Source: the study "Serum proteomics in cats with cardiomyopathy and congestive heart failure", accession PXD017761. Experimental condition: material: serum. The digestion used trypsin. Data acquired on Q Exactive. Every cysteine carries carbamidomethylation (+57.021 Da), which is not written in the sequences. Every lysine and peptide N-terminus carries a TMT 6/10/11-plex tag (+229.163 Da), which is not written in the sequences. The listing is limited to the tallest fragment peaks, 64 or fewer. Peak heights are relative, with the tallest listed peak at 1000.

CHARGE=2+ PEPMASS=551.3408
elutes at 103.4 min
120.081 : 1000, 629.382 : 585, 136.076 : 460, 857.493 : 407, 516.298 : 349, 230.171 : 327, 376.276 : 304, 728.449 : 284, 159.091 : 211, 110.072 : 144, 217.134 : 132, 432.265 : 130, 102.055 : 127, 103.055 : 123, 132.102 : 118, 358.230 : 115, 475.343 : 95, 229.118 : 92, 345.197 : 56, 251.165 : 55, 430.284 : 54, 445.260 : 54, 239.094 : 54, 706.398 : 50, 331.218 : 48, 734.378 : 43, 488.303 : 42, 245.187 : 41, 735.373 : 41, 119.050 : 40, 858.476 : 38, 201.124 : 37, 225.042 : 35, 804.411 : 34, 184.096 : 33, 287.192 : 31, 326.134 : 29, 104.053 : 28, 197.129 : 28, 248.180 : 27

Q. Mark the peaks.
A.
629.38	b4
857.49	b6
516.30	b3
230.17	cleaved tag
728.45	b5
102.06	Imm-E
132.10	y1
358.23	b1
445.26	b2
488.30	a3
245.19	y2

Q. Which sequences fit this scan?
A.
#1 QSALVELL [99%]

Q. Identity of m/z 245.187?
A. The peak at m/z 245.187 is assigned to y2, which represents the last 2 residues (LL), charge 1+.

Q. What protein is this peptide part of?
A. Albumin (ALB, P49064), residues 550 to 557.